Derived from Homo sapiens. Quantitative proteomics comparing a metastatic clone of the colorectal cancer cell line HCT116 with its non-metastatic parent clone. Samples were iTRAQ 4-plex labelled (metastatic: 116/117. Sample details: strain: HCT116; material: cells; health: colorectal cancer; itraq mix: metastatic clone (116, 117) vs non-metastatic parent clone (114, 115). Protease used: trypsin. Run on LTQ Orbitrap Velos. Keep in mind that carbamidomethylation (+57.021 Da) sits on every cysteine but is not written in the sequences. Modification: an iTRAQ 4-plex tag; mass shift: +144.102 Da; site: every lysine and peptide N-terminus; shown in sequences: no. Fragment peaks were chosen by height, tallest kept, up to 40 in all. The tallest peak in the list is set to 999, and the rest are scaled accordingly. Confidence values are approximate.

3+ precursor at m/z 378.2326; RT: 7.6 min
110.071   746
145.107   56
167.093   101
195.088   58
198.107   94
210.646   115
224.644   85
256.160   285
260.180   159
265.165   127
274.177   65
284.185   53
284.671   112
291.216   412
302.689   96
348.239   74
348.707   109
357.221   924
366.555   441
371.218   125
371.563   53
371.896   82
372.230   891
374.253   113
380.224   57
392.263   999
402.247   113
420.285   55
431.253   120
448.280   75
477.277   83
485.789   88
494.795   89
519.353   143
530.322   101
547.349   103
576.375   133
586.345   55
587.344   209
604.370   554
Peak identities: y1 291.216, y2 392.263, y3 2+ 265.165, y4 586.345, b2 448.280, b2 2+ 224.644, b3 547.349, b3 2+ 274.177, b4 604.370, b4 2+ 302.689, b5 2+ 371.218, y2-H2O 374.253, y3-H2O 2+ 256.160, y4-H2O 2+ 284.671, b2-NH3 431.253, b3-NH3 530.322, b4-NH3 587.344, a2 420.285, a3 519.353, a4 576.375, parent-H2O 3+ 372.230, int. GH-CO 167.093, int. GH 195.088, imm(H) 110.071
Ranking: {"RFVGHTK": 0.98}
Modifications: only the fixed ones; Precursor mass error: +0.3 ppm; Bond coverage: 5 of 6; Protein: Small ribosomal subunit protein RACK1 (RACK1, P63244); Protein positions: 100-106; Organism: Homo sapiens; Order not fixed by the main ion series: R1-F2